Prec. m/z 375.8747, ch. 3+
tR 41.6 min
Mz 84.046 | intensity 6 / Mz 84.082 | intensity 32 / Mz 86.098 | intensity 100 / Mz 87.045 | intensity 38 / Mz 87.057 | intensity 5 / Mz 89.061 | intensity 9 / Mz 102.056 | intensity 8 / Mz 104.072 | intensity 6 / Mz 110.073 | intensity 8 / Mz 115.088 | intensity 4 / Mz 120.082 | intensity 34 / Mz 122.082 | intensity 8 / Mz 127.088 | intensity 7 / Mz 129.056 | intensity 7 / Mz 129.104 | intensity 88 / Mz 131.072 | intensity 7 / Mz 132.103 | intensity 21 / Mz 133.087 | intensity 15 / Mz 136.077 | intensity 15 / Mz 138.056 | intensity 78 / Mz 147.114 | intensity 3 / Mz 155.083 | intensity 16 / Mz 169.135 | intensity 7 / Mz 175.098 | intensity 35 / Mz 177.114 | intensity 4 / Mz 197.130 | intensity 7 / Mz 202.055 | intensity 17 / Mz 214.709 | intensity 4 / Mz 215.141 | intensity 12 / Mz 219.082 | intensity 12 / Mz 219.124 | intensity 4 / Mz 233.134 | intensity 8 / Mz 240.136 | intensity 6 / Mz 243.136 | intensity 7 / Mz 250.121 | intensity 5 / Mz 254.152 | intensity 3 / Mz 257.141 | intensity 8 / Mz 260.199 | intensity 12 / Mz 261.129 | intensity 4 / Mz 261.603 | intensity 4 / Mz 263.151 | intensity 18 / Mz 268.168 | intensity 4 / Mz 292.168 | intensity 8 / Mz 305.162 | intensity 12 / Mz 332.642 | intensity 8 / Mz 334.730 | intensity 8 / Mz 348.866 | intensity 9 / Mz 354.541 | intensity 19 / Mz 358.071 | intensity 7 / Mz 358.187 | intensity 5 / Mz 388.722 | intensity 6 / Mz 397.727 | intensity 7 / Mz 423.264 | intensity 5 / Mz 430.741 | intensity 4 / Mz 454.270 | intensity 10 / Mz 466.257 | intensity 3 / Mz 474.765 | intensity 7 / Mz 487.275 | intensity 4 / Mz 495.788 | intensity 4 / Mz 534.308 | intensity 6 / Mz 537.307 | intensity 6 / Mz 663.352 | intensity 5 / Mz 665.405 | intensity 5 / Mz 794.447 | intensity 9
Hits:
1. AM[Oxidation]LEKNYKL (99%)
Bond coverage: 7 of 8 | Protein: Intraflagellar transport protein 172 homolog (IFT172, Q9UG01) | Protein positions: 689-697 | Taxon: Homo sapiens | Observed mass: 1124.602 Da | Order taken from the database: A1-M2
Marked peaks:
| m/z | ion |
|---|---|
| 84.05 | imm. E-18 |
| 84.08 | imm. K-17 |
| 86.10 | imm. L/I |
| 87.06 | imm. N |
| 102.06 | imm. E |
| 132.10 | y1 |
| 136.08 | imm. Y |
| 155.08 | b2-64 |
| 219.08 | b2 |
| 260.20 | y2 |
| 268.17 | b3-64 |
| 354.54 | p-64^3 |
| 388.72 | y6-18^2 |
| 397.73 | y6^2 |
| 423.26 | y3 |
| 454.27 | y7^2 |
| 534.31 | internal-KNYK |
| 537.31 | y4 |
| 665.41 | y5 |
| 794.45 | y6 |

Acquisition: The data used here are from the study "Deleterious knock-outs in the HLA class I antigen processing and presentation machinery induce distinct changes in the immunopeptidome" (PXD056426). Sample from Homo sapiens. Recorded for this sample: strain: HAP1; material: cultured cells; extract: HLA class I immunopeptides (W6/32 immunoprecipitation). Which protease was used? None; the peptides were measured undigested. Peptides were fragmented with HCD and the spectra were recorded on Q Exactive HF.